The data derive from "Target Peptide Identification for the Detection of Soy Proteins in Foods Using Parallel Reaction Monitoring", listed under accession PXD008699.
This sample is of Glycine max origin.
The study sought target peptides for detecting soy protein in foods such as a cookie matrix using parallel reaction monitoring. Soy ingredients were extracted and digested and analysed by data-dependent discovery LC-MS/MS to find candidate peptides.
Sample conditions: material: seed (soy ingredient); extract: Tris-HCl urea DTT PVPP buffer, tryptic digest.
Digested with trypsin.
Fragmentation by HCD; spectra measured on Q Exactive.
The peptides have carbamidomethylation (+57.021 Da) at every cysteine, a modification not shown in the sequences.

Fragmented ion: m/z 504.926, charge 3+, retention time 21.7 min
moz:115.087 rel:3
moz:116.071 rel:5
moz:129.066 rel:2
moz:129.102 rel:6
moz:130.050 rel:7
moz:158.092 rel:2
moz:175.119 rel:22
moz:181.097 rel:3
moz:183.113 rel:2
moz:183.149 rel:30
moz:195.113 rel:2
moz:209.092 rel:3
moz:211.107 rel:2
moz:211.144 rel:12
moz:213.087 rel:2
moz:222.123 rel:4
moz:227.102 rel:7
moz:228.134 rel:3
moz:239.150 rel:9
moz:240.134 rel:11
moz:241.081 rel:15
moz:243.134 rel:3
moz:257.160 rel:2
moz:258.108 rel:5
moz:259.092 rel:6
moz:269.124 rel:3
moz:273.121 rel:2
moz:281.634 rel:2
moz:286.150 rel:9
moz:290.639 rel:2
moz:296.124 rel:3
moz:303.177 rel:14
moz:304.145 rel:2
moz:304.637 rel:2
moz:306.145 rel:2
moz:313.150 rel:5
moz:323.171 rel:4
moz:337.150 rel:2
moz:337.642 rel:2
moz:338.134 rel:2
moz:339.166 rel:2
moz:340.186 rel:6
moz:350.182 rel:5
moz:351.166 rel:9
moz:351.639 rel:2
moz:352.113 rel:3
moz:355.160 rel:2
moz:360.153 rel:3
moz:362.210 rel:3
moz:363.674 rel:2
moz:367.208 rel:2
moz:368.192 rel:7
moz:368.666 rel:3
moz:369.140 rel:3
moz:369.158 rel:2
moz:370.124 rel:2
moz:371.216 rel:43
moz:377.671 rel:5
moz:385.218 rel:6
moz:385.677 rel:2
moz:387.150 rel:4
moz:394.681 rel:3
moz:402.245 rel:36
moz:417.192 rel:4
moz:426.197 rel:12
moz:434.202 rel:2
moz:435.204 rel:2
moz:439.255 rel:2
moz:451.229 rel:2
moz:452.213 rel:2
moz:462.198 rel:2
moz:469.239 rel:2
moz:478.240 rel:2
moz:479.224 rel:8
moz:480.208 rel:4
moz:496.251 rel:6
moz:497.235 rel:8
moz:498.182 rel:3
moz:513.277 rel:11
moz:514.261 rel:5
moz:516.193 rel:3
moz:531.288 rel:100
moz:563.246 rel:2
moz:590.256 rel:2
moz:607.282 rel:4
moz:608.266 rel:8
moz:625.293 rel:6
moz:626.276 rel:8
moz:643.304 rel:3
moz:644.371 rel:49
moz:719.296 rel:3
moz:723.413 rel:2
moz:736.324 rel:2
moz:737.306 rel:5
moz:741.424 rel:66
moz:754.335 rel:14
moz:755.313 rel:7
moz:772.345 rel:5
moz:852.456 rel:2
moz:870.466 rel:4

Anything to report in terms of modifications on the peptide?
None to report.

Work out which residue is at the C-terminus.
Arginine, symbol R.

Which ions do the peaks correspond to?
m/z 158.092: y1-NH3
m/z 175.119: y1
m/z 183.149: int PL-CO
m/z 209.092: int EP-H2O
m/z 211.144: int PL
m/z 227.102: int EP
m/z 228.134: int VQ
m/z 239.150: b2-H2O
m/z 240.134: b2-NH3
m/z 241.081: int EE-H2O
m/z 243.134: int LE
m/z 257.160: b2
m/z 258.108: int QE
m/z 259.092: int EE
m/z 286.150: y2-NH3
m/z 303.177: y2
m/z 313.150: b5-H2O++
m/z 340.186: int EPL
m/z 362.210: y6-H2O++
m/z 367.208: b3-H2O
m/z 368.192: b3-NH3
m/z 369.140: int QEE-H2O
m/z 371.216: y6++
m/z 377.671: b6-H2O++
m/z 385.218: b3
m/z 387.150: int QEE
m/z 402.245: y3
m/z 426.197: b7-H2O++
m/z 435.204: b7++
m/z 439.255: int PLEV
m/z 496.251: b4-H2O
m/z 497.235: b4-NH3
m/z 513.277: y4-H2O
m/z 514.261: b4
m/z 516.193: int QEEE
m/z 531.288: y4
m/z 625.293: b5-H2O
m/z 626.276: b5-NH3
m/z 643.304: b5
m/z 644.371: y5
m/z 723.413: y6-H2O
m/z 741.424: y6
m/z 754.335: b6-H2O
m/z 755.313: b6-NH3
m/z 772.345: b6
m/z 852.456: y7-H2O
m/z 870.466: y7

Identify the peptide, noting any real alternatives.
QKQEEEPLEVQR
Chance of being right: 99%
Runners-up: none close